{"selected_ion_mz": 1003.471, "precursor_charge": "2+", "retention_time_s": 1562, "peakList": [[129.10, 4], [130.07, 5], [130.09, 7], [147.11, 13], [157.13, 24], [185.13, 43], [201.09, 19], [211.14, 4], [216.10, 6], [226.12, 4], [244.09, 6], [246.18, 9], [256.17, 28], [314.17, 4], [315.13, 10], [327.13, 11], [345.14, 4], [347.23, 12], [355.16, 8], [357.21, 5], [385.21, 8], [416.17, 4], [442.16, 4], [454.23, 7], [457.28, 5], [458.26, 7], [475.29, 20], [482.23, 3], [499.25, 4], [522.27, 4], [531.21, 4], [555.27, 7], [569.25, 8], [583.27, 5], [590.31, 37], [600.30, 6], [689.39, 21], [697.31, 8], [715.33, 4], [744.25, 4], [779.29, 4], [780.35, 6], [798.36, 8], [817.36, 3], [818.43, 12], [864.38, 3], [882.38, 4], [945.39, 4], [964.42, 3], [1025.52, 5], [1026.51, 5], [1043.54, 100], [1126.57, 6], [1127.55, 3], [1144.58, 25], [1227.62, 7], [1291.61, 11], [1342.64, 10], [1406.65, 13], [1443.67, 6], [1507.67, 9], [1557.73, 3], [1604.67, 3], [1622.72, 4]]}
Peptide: ALAENTDM(ox)TPQEVDQTVK
Match confidence: 99%
Mods: oxidation on M8
Calculated mass: 2004.9310 Da
Residues whose order the peaks leave open: A1-L2, P10-Q11
Matched peaks: 129.10 = y1-H2O, 130.09 = y1-NH3, 147.11 = y1, 157.13 = a2, 185.13 = b2, 201.09 = int AE, 216.10 = int NT, 226.12 = int PQ, 244.09 = int EN, 246.18 = y2, 256.17 = b3, 314.17 = int LAE, 315.13 = int AEN, 327.13 = int ENT-H2O, 345.14 = int ENT, 347.23 = y3, 355.16 = int PQE, 357.21 = a4, 385.21 = b4, 454.23 = int PQEV, 457.28 = y4-H2O, 458.26 = y4-NH3, 475.29 = y4, 482.23 = b5-NH3, 499.25 = b5, 522.27 = y9++, 569.25 = int PQEVD, 583.27 = b6-NH3, 590.31 = y5, 600.30 = b6, 689.39 = y6, 697.31 = b7-H2O, 715.33 = b7, 798.36 = b8-CH4SO, 818.43 = y7, 945.39 = b9-H2O, 1025.52 = y9-H2O, 1026.51 = y9-NH3, 1043.54 = y9, 1126.57 = y10-H2O, 1127.55 = y10-NH3, 1144.58 = y10, 1227.62 = y11-CH4SO, 1291.61 = y11, 1406.65 = y12, 1557.73 = y14-CH4SO

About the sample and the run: Proteins were digested with trypsin. Spectra from Q Exactive, fragmentation method HCD.